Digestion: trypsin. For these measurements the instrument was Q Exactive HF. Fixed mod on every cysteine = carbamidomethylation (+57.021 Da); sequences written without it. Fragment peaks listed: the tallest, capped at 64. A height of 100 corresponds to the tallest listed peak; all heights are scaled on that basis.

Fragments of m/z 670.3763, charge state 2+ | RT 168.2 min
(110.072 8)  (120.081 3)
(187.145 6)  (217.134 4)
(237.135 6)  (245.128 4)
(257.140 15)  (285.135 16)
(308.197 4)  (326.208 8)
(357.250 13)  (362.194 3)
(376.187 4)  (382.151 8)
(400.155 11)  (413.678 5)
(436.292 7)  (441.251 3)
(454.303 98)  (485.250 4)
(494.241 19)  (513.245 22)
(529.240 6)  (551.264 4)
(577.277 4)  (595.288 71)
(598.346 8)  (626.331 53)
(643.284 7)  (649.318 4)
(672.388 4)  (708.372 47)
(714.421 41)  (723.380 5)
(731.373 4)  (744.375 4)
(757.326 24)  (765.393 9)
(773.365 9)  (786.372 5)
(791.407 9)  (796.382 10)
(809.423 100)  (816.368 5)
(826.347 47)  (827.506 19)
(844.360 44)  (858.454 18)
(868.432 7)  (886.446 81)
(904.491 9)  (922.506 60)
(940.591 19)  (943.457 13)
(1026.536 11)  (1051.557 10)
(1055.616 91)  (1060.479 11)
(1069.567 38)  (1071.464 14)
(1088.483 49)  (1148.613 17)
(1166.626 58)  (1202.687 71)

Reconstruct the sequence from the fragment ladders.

The uncharged mass of the precursor at m/z 670.3763 (2+) is 1338.738 Da.

Reading from the C-terminal end, the y series starts at water plus a proton (19.018):
y? 357.250: +338.232 = residues left unassigned
y? 454.303: +97.053 = P
y? 714.421: +260.118 = maybe L/I + M(+15.99), or P + Y; order not shown
y? 827.506: +113.085 = L/I
y? 940.591: +113.085 = L/I
y? 1055.616: +115.025 = D
y? 1202.687: +147.071 = F
Intact peptide (MH+) less the final y ion: 137.06 = H

b ions in order from the N-terminus, measured from a proton (1.007):
b2 285.135: +284.128 = maybe F + H; order not shown
b4 513.245: +228.110 = maybe D + L/I, or E + V, or M + P; order not shown
b5 626.331: +113.086 = L/I
b6 723.380: +97.049 = P
b7 886.446: +163.066 = Y

Combined: HFDLLPYP(338.232 Da). These steps give only the mass of each gap. L = Leu or Ile.

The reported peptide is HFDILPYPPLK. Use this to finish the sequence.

PLK accounts for the 338.232 gap (calc. 338.232).
Its calculated mass is 1338.734 Da, and the precursor gives 1338.738.

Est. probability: 0.99
Annotation: [(110.072, "imm H"), (120.081, "imm F"), (257.140, "a(2)"), (285.135, "b(2)"), (308.197, "int. PPL"), (357.250, "y(3)"), (362.194, "b(6)^2"), (376.187, "int. FDI"), (382.151, "b(3)-18"), (436.292, "y(4)-18"), (454.303, "y(4)"), (485.250, "a(4)"), (513.245, "b(4)"), (626.331, "b(5)"), (714.421, "y(6)"), (723.380, "b(6)"), (827.506, "y(7)"), (858.454, "a(7)"), (868.432, "b(7)-18"), (886.446, "b(7)"), (940.591, "y(8)"), (1055.616, "y(9)"), (1202.687, "y(10)")]
Likely also present: VHYENNSPFLTITSMTR, charge 3, m/z 670.67; its peaks: b(2) 237.135, y(4) 494.241, b(4) 529.240, y(5) 595.288, b(5) 643.284, y(6) 708.372, b(6) 757.326, y(7) 809.423, b(7) 844.360, y(8) 922.506, y(9) 1069.567, b(9) 1088.483, y(10) 1166.626